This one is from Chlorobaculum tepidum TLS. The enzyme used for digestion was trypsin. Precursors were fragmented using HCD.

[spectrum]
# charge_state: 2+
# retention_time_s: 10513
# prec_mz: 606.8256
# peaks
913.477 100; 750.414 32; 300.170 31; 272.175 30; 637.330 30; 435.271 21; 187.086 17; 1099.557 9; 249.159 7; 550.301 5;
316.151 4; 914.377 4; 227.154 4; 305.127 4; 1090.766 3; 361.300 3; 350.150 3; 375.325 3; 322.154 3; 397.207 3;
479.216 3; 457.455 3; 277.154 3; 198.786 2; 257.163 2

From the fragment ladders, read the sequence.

The uncharged mass of the precursor at m/z 606.8256 (2+) is 1211.637 Da.

y ions in order from the C-terminus, measured from water plus a proton (19.018):
y ion 435.271: +416.253 = an open gap
y ion 550.301: +115.030 = D
y ion 637.330: +87.029 = S
y ion 750.414: +113.084 = L/I
y ion 913.477: +163.063 = Y
y ion 1099.557: +186.080 = W
From the final y ion to the full peptide (MH+): 113.09 = L/I

These singly charged ions give only part of the sequence: LWYLSD(416.253 Da). L is written for L/I.

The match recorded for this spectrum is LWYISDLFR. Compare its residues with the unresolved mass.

The gap of 416.253 is LFR, calculated 416.254.
Calculated mass 1211.634 Da; observed 1211.637 Da.

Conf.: firm, 99%
Fragment ions: 249.16 = YI-CO internal, 272.18 = a2, 277.15 = YI internal, 300.17 = b2, 316.15 = ISD internal, 322.15 = WY-CO internal, 350.15 = WY internal, 435.27 = y3, 479.22 = YISD internal, 550.30 = y4, 637.33 = y5, 750.41 = y6, 913.48 = y7, 1099.56 = y8